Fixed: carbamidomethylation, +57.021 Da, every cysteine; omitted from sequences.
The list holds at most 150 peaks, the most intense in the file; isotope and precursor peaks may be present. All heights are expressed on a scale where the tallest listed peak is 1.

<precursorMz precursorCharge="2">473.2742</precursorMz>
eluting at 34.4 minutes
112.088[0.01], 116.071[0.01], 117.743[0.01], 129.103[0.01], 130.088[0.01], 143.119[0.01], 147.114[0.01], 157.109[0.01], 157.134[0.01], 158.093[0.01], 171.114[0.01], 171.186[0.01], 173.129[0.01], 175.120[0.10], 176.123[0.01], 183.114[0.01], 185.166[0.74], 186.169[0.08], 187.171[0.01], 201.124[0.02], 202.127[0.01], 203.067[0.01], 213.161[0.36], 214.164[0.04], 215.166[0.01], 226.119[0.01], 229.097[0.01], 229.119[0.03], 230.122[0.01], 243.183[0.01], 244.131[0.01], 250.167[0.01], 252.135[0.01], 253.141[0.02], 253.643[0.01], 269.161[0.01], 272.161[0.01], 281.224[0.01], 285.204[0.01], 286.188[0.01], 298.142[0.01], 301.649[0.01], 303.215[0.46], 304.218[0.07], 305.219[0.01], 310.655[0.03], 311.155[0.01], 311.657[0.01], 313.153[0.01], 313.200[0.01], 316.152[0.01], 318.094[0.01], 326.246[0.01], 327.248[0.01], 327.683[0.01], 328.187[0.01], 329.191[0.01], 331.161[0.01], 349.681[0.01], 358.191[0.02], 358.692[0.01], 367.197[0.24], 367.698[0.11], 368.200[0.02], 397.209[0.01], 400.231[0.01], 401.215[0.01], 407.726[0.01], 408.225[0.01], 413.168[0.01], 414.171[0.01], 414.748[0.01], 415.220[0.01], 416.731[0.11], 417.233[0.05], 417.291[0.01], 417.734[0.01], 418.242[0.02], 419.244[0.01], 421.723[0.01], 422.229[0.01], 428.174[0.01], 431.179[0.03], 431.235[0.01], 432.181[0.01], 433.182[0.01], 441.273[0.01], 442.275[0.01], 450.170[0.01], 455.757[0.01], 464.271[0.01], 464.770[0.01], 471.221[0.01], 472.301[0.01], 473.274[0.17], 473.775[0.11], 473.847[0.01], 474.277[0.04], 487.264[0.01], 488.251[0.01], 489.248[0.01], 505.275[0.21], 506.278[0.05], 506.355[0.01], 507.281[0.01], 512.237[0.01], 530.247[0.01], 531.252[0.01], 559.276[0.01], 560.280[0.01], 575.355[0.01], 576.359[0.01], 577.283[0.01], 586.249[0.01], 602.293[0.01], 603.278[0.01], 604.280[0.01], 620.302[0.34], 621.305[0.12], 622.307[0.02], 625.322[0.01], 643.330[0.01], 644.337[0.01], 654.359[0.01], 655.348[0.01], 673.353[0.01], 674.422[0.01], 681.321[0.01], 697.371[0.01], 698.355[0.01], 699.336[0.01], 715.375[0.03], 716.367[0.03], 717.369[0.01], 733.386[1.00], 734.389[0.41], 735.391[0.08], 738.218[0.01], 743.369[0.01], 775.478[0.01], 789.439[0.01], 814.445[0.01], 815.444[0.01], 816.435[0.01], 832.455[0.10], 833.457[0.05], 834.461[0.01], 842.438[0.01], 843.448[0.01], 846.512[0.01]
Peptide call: LVLDSDKR
Match probability: 99%
Modified residues: none | Elemental formula: C40H72N12O14 | Protein match: Mitogen-activated protein kinase 14 (MAPK14, Q16539) | Position in protein: 289-296 | Protein's organism: Homo sapiens | Observed mass: 944.534 Da
Assigned peaks: 733.386: y6 | 185.166: a2 | 303.215: y2 | 734.389: y6 13C | 213.161: b2 | 620.302: y5 | 367.197: y6^2+ | 505.275: y4 | 473.274: parent^2+ | 621.305: y5 13C | 473.775: parent^2+ 13C | 367.698: y6^2+ 13C | 416.731: y7^2+ | 175.120: y1 | 832.455: y7 | 735.391: y6 13C2 | 186.169: a2 13C | 304.218: y2 13C | 506.278: y4 13C | 417.233: y7^2+ 13C | 833.457: y7 13C | 214.164: b2 13C | 474.277: parent^2+ 13C2 | 229.119: int LD | 716.367: y6-NH3 | 431.179: int LDSD | 310.655: y5^2+ | 715.375: y6-H2O | 368.200: y6^2+ 13C2 | 253.141: y4^2+ | 358.191: y6-H2O^2+ | 622.307: y5 13C2 | 418.242: y3 | 201.124: int LD-CO | 603.278: y5-NH3 | 326.246: b3 | 417.734: y7^2+ 13C2 | 602.293: y5-H2O | 643.330: b6 | 834.461: y7 13C2 | 717.369: y6-NH3 13C | 441.273: b4 | 488.251: y4-NH3 | 328.187: int VLD | 358.692: y6-H2O^2+ 13C | 286.188: y2-NH3 | 311.155: y5^2+ 13C | 432.181: int LDSD 13C | 507.281: y4 13C2 | 176.123: y1 13C | 285.204: y2-H2O | 316.152: int LDS | 187.171: a2 13C2 | 253.643: y4^2+ 13C | 419.244: y3 13C | 230.122: int LD 13C | 644.337: b6 13C | 464.770: parent-H2O^2+ 13C | 487.264: y4-H2O | 464.271: parent-H2O^2+ | 305.219: y2 13C2 | 244.131: int DK | 158.093: y1-NH3 | 215.166: b2 13C2 | 327.248: b3 13C | 301.649: y5-H2O^2+ | 400.231: y3-H2O | 604.280: y5-NH3 13C | 318.094: int DSD | 625.322: b6-H2O | 814.445: y7-H2O | 442.275: b4 13C | 298.142: int LDS-H2O | 401.215: y3-NH3 | 331.161: int SDK | 407.726: y7-H2O^2+ | 415.220: int VLDS | 311.657: y5^2+ 13C2 | 408.225: y7-H2O^2+ 13C | 313.153: int SDK-H2O | 203.067: int DS | 202.127: int LD-CO 13C | 157.109: y1-H2O | 112.088: immonium R-NH3 | 433.182: int LDSD 13C2 | 329.191: int VLD 13C

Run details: The sample was prepared from Homo sapiens. MS2 fragmentation method: HCD.